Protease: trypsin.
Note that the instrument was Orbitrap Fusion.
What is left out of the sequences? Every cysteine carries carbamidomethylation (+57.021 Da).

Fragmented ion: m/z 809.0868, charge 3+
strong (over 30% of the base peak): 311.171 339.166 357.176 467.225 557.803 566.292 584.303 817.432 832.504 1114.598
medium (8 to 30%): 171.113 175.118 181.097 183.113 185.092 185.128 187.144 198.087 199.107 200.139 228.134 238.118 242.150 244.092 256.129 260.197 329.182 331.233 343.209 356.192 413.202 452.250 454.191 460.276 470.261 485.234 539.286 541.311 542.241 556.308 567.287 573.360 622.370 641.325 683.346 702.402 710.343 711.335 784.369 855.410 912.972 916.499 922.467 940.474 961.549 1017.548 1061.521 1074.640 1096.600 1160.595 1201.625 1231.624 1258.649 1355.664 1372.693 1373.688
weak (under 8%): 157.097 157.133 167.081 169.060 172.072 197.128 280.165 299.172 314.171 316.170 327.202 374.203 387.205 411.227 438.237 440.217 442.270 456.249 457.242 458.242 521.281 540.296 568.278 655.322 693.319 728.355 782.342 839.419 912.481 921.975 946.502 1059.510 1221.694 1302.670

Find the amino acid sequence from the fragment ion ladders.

Neutral precursor mass: 2424.239 Da, from m/z 809.0868 at charge 3+.

y ladder (C-terminus first), start = water + proton (19.018):
y2 260.197: +241.179 = a gap consistent with K + L/I
y3 331.233: +71.036 = A
y4 460.276: +129.043 = E
y5 573.360: +113.084 = L/I
y6 702.402: +129.042 = E
y7 817.432: +115.030 = D
y8 916.499: +99.067 = V
y9 1017.548: +101.049 = T
y10 1114.598: +97.050 = P
y11 1201.625: +87.027 = S
y12 1258.649: +57.024 = G
y13 1372.693: +114.044 = N
Delta mass, final y ion to intact peptide (MH+): 1052.55 = a stretch that the mass alone does not identify

b ions read from the N-terminal end; the starting point is a proton (1.007):
b ion 244.092: +243.085 = a gap consistent with D + Q, or E + N, or G + W
b ion 357.176: +113.084 = L/I
b ion 485.234: +128.058 = Q
b ion 584.303: +99.069 = V
b ion 839.419: +255.116 = a stretch that the mass alone does not identify
b ion 940.474: +101.055 = T

Given the precursor mass, the b ion at 940.474 and the y ion at 1372.693 break bonds that are 113.09 apart: L/I

From these steps alone: [243.085 Da]LQV[255.116 Da]TLNGSPTVDELEA[241.179 Da]. L = Leu or Ile.

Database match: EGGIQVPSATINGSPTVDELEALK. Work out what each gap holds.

EGG weighs 243.086, for the gap of 243.085.
PSA weighs 255.122, for the gap of 255.116.
LK weighs 241.179, for the gap of 241.179.
Calculated mass 2424.238 Da; observed 2424.239 Da.

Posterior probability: 99%
Labelled peaks: 1114.598 = y10; 339.166 = b4-H2O; 584.303 = b6; 357.176 = b4; 557.803 = y10++; 817.432 = y7; 566.292 = b6-H2O; 467.225 = b5-H2O; 1373.688 = y13 isotope; 916.499 = y8; 329.182 = a4; 485.234 = b5; 1017.548 = y9; 244.092 = b3; 171.113 = internal GI; 1258.649 = y12; 1372.693 = y13; 228.134 = internal QV; 556.308 = a6; 702.402 = y6; 199.107 = internal PT; 922.467 = b10-H2O; 331.233 = y3; 200.139 = internal QV-CO; 460.276 = y4; 238.118 = internal PSA-H2O; 356.192 = internal GGIQ; 413.202 = internal PTVD; 256.129 = internal PSA; 573.360 = y5; 185.128 = internal AL; 940.474 = b10; 1355.664 = y13-NH3; 1201.625 = y11; 185.092 = internal PS; 260.197 = y2; 912.972 = y18-NH3++; 181.097 = internal PT-H2O; 542.241 = internal PTVDE; 242.150 = internal IQ; 470.261 = internal PSATI; 157.133 = internal AL-CO; 442.270 = y4-H2O; 839.419 = b9; 299.172 = internal GIQ; 457.242 = a5; 172.072 = internal NG; 167.081 = internal PS-H2O; 912.481 = a10; 157.097 = internal PS-CO; 169.060 = b2-H2O; 314.171 = internal LEA; 197.128 = internal VP